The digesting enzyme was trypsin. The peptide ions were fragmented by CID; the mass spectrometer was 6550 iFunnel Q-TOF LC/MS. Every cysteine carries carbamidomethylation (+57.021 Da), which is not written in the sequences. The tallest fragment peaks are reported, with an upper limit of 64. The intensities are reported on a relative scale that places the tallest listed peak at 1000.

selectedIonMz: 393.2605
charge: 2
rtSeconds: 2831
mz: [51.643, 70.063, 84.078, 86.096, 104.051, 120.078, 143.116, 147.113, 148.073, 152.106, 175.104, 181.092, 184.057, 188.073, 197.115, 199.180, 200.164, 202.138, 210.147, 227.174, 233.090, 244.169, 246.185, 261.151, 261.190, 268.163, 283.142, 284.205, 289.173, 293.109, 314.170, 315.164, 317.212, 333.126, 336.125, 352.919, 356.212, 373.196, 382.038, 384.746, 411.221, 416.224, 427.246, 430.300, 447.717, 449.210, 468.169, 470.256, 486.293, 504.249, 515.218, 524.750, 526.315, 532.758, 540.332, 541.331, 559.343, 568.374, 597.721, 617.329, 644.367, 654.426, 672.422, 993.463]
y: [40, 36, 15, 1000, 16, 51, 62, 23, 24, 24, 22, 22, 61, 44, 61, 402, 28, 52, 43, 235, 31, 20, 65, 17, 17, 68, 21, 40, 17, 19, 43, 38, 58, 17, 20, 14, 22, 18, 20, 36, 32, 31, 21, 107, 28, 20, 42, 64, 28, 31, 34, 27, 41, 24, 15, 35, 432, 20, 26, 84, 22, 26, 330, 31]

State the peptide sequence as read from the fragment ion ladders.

Precursor at m/z 393.2605 and 2+, hence neutral mass 784.506 Da.

Series: y; read from: C-terminus; start: water plus a proton (19.018):
y1 147.113: +128.095 = K
y2 246.185: +99.072 = V
y3 317.212: +71.027 = A
y4 430.300: +113.088 = L/I
y5 559.343: +129.043 = E
y6 672.422: +113.079 = L/I
End of the y ladder to MH+: 113.09 = L/I

Here is the b series, read from the N-terminus and starting from a proton (1.007):
b2 227.174: +226.167 = perhaps L/I + L/I
b3 356.212: +129.038 = E
b5 540.332: +184.120 = a gap that could be A + L/I
Remainder from the last b ion to MH+ minus water: 227.17 = a gap that could be K + V

The matched sequence, ILELAVK, has a theoretical mass of 784.506 Da. These steps cannot tell L from I.

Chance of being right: 85%
Fragment annotation:
ion	m/z
imm L/I	86.096
y1	147.113
a2	199.180
b2	227.174
y2	246.185
int(ELA)	314.170
y3	317.212
b3	356.212
precursor-NH3^2	384.746
y4	430.300
b5	540.332
y5-H2O	541.331
y5	559.343
y6-H2O	654.426
y6	672.422